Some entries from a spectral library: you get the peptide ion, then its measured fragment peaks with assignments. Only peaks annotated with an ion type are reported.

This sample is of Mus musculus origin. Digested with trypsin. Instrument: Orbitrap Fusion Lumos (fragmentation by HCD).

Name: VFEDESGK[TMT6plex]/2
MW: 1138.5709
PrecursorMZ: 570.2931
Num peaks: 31
120.081 70 immonium F
199.071 5 internal ES-H2O
217.082 6 internal ES
219.149 76 a2
227.066 9 internal ED-H2O
230.170 18 tag ion
245.077 10 internal ED
247.144 25 b2
249.123 16 internal FE-CO
277.118 15 internal FE
314.098 2 internal DES-H2O
332.109 2 internal DES
356.109 4 internal EDE-H2O
374.120 3 internal EDE
374.135 2 internal FED-H2O
376.187 2 b3
376.276 19 y1
392.146 14 internal FED
433.298 63 y2
491.214 2 b4
502.319 4 y3-H2O
520.330 100 y3
521.188 2 internal FEDE
631.362 18 y4-H2O
649.372 50 y4
746.388 6 y5-H2O
747.373 2 y5-NH3
764.399 81 y5
875.431 23 y6-H2O
893.441 66 y6
1040.509 8 y7
Chance of being right: 0.99

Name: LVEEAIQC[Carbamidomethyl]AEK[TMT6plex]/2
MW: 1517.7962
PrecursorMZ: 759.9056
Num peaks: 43
157.133 6 internal AI-CO
185.128 4 internal AI
185.165 45 a2
201.087 9 internal EA
201.123 6 internal VE-CO
213.160 31 b2
229.118 13 internal VE
230.170 35 tag ion
231.097 6 internal EE-CO
241.082 8 internal EE-H2O
242.150 5 internal IQ
259.092 21 internal EE
312.119 17 internal EEA-H2O
313.187 3 internal AIQ
314.171 8 internal EAI
324.192 3 b3-H2O
330.130 44 internal EEA
342.202 14 b3
358.161 11 internal VEE
376.276 60 y1
423.721 9 y5-H2O++
429.198 12 internal VEEA
443.214 15 internal EEAI
443.250 3 a4
471.245 12 b4
487.308 4 y2-H2O
505.318 44 y2
514.287 9 a5
542.282 14 b5
576.355 55 y3
718.375 4 y4-H2O
719.359 4 y4-NH3
736.386 100 y4
846.433 22 y5-H2O
847.417 56 y5-NH3
864.444 98 y5
977.528 50 y6
1031.538 3 y7-NH3
1048.565 29 y7
1159.598 3 y8-H2O
1177.606 12 y8
1288.638 3 y9-H2O
1306.649 13 y9
Chance of being right: 0.99

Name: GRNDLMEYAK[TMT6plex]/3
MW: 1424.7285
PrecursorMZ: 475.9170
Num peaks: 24
136.076 58 immonium Y
197.103 5 b2-NH3
214.130 3 b2
230.170 15 tag ion
233.095 2 internal ME-CO
261.090 3 internal ME
328.173 4 b3
376.276 69 y1
426.173 6 b4-NH3
443.200 91 b4
447.313 100 y2
481.215 6 b8-H2O++
528.289 5 a5
539.257 3 b5-NH3
556.284 49 b5
610.376 45 y3
659.329 24 a6
687.324 32 b6
721.408 9 y4-H2O
739.418 18 y4
788.371 35 a7
816.366 39 b7
951.434 5 a8
979.427 3 b8
Chance of being right: 0.99

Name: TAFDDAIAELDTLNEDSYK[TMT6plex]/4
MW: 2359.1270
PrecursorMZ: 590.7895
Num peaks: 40
120.081 21 immonium F
136.076 23 immonium Y
145.097 19 a2
173.092 14 b2
187.144 7 internal TL-CO
197.128 5 internal TL-H2O
199.071 5 internal DT-H2O
201.087 9 internal AE
215.139 7 internal TL
216.098 4 internal NE-CO
217.082 6 internal DT
228.134 5 internal LN
229.118 7 internal LD
230.170 19 tag ion
244.093 7 internal NE
263.103 5 internal FD
270.173 4 y2++
302.098 8 internal DDA
312.156 12 internal LDT-H2O
314.171 5 internal IAE
330.166 7 internal LDT
376.276 100 y1
378.130 15 internal FDD
435.188 6 b4
449.167 11 internal AFDD
532.204 9 b5-H2O
539.339 51 y2
550.215 7 b5
603.241 19 b6-H2O
621.252 18 b6
626.371 59 y3
716.325 5 b7-H2O
723.387 10 y4-H2O
734.336 6 b7
741.398 35 y4
852.430 9 y5-H2O
870.441 18 y5
966.472 7 y6-H2O
967.459 8 y6-NH3
984.483 21 y6
Chance of being right: 0.99

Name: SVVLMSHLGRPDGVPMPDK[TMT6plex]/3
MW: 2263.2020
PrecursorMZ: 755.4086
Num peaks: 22
159.113 70 a2
185.165 10 internal VL-CO
187.108 76 b2
201.106 13 internal PM-CO
213.160 8 internal VL
225.098 8 internal SH
229.101 5 internal PM
230.170 38 tag ion
286.177 53 b3
294.682 10 y3++
376.276 77 y1
399.261 8 b4
491.303 13 y2
588.357 100 y3
699.375 7 y11++
699.877 11 y11++ isotope
700.378 13 y11++ 2nd isotope
719.397 9 y4
816.450 39 y5
867.962 9 y14++
972.540 13 y7
973.542 13 y7 isotope
Chance of being right: 0.99

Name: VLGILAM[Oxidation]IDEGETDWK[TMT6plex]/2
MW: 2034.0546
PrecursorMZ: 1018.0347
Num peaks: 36
143.118 15 internal LG-CO
171.112 5 internal LG
185.128 4 internal LA
185.165 24 a2
213.160 29 b2
219.080 9 internal AM[Oxidation]
230.170 26 tag ion
233.132 3 internal M[Oxidation]I-CO
261.127 3 internal M[Oxidation]I
270.181 59 b3
284.197 32 internal LGI
332.164 10 internal LAM[Oxidation]
355.234 13 internal GILA
355.270 20 a4
376.154 4 internal M[Oxidation]ID
376.276 42 y1
383.265 11 b4
397.281 4 internal LGIL
562.355 100 y2
650.424 6 b7-CH4SO
677.382 17 y3
778.430 25 y4
907.473 5 y5
946.483 4 y6-H2O
964.493 33 y6
1075.525 9 y7-H2O
1076.529 11 y7-H2O isotope
1093.535 20 y7
1094.540 24 y7 isotope
1208.562 29 y8
1209.566 42 y8 isotope
1321.645 16 y9
1322.650 22 y9 isotope
1404.684 12 y10-CH4SO
1475.720 13 y11-CH4SO
1588.803 4 y12-CH4SO
Chance of being right: 0.98